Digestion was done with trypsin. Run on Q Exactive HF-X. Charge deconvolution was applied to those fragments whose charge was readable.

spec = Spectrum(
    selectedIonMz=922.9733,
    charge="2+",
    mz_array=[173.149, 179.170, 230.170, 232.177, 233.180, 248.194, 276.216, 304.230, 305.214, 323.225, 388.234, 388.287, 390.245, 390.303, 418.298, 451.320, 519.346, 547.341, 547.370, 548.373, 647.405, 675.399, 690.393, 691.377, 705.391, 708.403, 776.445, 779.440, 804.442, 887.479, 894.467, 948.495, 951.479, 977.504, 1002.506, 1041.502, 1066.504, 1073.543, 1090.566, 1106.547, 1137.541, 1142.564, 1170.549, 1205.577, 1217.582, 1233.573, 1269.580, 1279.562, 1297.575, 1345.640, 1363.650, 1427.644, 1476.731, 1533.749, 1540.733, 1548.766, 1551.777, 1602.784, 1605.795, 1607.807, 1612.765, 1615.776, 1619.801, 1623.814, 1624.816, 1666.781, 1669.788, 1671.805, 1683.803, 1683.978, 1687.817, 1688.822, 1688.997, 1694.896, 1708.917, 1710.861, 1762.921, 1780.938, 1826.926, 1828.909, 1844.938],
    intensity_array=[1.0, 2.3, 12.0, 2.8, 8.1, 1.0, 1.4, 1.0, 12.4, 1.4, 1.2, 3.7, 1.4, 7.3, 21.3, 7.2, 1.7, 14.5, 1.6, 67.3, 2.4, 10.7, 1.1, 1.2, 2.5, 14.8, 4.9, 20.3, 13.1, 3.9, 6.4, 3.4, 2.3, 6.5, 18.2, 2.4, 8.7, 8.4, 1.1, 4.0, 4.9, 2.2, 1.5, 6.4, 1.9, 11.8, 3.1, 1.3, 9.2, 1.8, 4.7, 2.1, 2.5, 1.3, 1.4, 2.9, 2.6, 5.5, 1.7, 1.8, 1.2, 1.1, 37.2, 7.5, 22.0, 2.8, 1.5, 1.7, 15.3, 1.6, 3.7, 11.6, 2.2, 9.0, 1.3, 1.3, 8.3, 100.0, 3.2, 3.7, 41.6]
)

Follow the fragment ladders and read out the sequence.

Since the precursor at m/z 922.9733 has charge 2+, its neutral mass is 1843.932 Da.

y ladder (C-terminus first), start = water + proton (19.018):
y1 451.320: +432.302 = K(+304.21)
y2 548.373: +97.053 = P
y3 708.403: +160.030 = C(+57.02)
y4 779.440: +71.037 = A
y5 894.467: +115.027 = D
y6 1041.502: +147.035 = M(+15.99)
y7 1170.549: +129.047 = E
y9 1427.644: +257.095 = a gap, perhaps C(+57.02) + P, or E + Q
What is left from the last y ion to MH+: 417.30 = L/I with the terminal +304.21

b ions read from the N-terminal end; the starting point is a proton (1.007):
b1 418.298: +417.291 = L/I with the terminal +304.21
b2 547.341: +129.043 = E
b3 675.399: +128.058 = Q
b4 804.442: +129.043 = E
b5 951.479: +147.037 = M(+15.99)
b6 1066.504: +115.025 = D
b7 1137.541: +71.037 = A
b8 1297.575: +160.034 = C(+57.02)
The last b ion falls 529.35 short of MH+ minus water, which corresponds to a gap, perhaps K(+304.21) + P

The peptide assignment is (tmtpro)-LEQEM(ox)DAC(cam)PK(tmtpro), for which the calculated mass is 1843.931 Da. The ladders do not distinguish L from I.

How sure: 99%
Identified fragments:
305.214: whole tag
390.303: a1
418.298: b1
451.320: y1
519.346: a2
547.341: b2
548.373: y2
647.405: a3
675.399: b3
690.393: y3-H2O
691.377: y3-NH3
708.403: y3
776.445: a4
779.440: y4
804.442: b4
887.479: b5-CH4SO
894.467: y5
951.479: b5
977.504: y6-CH4SO
1002.506: b6-CH4SO
1041.502: y6
1066.504: b6
1073.543: b7-CH4SO
1106.547: y7-CH4SO
1137.541: b7
1170.549: y7
1233.573: b8-CH4SO
1269.580: a8
1279.562: b8-H2O
1297.575: b8
1363.650: y9-CH4SO
1427.644: y9
1844.938: p